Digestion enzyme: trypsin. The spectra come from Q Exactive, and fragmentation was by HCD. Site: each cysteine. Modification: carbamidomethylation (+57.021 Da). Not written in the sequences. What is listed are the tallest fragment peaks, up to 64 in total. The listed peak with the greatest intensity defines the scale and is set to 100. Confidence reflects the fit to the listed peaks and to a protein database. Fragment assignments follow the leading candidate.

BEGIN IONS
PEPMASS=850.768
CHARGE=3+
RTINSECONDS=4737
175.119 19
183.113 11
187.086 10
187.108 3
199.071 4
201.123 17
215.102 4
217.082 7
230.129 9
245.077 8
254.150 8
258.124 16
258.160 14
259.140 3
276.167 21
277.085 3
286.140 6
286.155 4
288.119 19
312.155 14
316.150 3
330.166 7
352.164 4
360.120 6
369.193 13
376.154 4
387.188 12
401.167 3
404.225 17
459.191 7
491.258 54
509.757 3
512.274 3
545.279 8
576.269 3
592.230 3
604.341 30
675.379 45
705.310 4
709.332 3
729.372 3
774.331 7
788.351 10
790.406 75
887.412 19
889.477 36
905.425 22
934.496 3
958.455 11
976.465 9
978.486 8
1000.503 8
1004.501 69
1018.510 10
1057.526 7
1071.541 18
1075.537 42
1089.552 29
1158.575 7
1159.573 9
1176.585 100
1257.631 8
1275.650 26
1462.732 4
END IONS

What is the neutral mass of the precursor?
2549.282 Da, obtained as 3 × (m/z − 1.00728).

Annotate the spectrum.
175.119 = y1, 276.167 = y2, 404.225 = y3, 491.258 = y4, 604.341 = y5, 675.379 = y6, 790.406 = y7, 889.477 = y8, 1004.501 = y9, 1075.537 = y10, 1176.585 = y11, 201.123 = b2, 330.166 = b3, 576.269 = b5, 705.310 = b6, 905.425 = b8, 1018.510 = b9, 1089.552 = b10, 259.140 = y2-NH3, 1057.526 = y10-H2O, 1158.575 = y11-H2O, 183.113 = b2-H2O, 312.155 = b3-H2O, 512.274 = b5-CH4SO, 788.351 = b7-H2O, 887.412 = b8-H2O, 1000.503 = b9-H2O, 1071.541 = b10-H2O, 1275.650 = precursor^2, 187.108 = internal DV-CO, 199.071 = internal SE-H2O, 215.102 = internal DV, 217.082 = internal SE, 230.129 = internal AW-CO, 258.124 = internal AW, 258.160 = internal WV-CO, 277.085 = internal M[+15.9949]E, 286.140 = internal ADV, 286.155 = internal WV, 288.119 = internal TAD, 316.150 = internal SEV, 376.154 = internal EVM[+15.9949], 387.188 = internal VTAD, 401.167 = internal ADVD, 1159.573 = y11-H2O 13C

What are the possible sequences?
1) LSEVM[+15.9949]ETVLAWVTADVDALSQTR	confident, 99%

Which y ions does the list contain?
y1, y2, y3, y4, y5, y6, y7, y8, y9, y10 and y11.

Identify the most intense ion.
The signal at m/z 1176.585 corresponds to y11, namely the last 11 residues (TADVDALSQTR), charge 1+.

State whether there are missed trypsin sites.
Zero missed sites.